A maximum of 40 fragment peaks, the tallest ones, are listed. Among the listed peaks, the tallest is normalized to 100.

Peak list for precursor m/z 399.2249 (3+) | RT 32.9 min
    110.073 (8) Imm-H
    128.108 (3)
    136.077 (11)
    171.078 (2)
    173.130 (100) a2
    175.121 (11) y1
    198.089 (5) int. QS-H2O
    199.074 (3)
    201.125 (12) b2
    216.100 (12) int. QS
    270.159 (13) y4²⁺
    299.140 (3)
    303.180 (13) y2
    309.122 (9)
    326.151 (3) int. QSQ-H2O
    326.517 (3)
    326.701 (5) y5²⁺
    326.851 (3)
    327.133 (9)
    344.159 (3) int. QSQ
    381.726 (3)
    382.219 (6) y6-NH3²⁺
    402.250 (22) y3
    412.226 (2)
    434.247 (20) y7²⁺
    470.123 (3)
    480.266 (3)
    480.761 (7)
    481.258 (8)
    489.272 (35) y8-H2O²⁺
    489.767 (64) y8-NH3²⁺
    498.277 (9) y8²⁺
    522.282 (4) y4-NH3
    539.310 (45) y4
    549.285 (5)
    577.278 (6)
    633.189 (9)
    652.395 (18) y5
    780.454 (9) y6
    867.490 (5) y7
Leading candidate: SLQSQIHVQR
Estimated probability: 99%
Could also be: none close
Error: +5.0 ppm
Explained intensity: 82%
Bonds covered: 8 of 9
Source protein: Fc receptor-like protein 2 (FCRL2, Q96LA5)
Protein's organism: Homo sapiens

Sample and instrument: Derived from Homo sapiens. How were the ions fragmented? By HCD.